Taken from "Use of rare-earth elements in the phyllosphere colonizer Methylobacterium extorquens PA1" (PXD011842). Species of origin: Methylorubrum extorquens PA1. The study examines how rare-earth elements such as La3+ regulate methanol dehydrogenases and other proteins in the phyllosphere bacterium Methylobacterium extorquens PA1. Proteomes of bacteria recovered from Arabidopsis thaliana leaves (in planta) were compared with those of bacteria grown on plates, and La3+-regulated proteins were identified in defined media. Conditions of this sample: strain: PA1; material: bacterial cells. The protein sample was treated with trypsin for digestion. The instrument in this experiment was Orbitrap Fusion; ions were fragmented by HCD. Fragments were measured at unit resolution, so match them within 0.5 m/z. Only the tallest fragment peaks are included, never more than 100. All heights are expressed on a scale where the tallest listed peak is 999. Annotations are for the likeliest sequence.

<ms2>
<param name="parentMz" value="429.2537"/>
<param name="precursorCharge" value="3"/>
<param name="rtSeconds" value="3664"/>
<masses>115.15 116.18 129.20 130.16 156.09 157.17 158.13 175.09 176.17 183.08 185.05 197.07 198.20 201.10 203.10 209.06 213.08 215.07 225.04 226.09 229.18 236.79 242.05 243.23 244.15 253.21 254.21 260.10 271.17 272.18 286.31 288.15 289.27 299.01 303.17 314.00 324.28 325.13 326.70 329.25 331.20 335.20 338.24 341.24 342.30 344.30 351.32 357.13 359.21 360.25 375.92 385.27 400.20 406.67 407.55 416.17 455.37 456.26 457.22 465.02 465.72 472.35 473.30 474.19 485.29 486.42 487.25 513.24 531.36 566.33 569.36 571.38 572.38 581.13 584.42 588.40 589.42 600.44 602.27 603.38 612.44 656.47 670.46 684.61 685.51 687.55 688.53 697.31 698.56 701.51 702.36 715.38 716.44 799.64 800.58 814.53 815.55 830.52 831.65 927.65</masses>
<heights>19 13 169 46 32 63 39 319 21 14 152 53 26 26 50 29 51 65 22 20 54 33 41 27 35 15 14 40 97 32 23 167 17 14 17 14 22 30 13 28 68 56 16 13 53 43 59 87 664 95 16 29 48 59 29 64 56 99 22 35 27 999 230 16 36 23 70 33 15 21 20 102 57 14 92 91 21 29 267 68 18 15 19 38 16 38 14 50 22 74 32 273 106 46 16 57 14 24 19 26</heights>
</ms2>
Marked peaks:
175.09  y1
288.15  y2
359.21  y3
472.35  y4
571.38  y5
203.10  b2
260.10  b3
487.25  b5
602.27  b6
715.38  b7
814.53  b8
271.17  y2-NH3
185.05  b2-H2O
242.05  b3-H2O
697.31  b7-H2O
360.25  y3 iso1
473.30  y4 iso1
603.38  b6 iso1
716.44  b7 iso1
815.55  b8 iso1
Best match: DSGVKDIVIALR 0.99
Chemical formula: C56H100N16O18 | Theoretical neutral mass: 1284.7402 Da | Precursor error: -0.7 ppm | Intensity explained: 57% | Backbone bonds with an ion: 9 of 11 | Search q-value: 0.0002 | Source protein: Ketol-acid reductoisomerase (NADP(+)) (ilvC, A9VZF3) | Position in protein: 37-48 | Organism: Methylorubrum extorquens | Neutral mass: 1284.739 Da | Order not fixed by the main ion series: D1-S2, V4-K5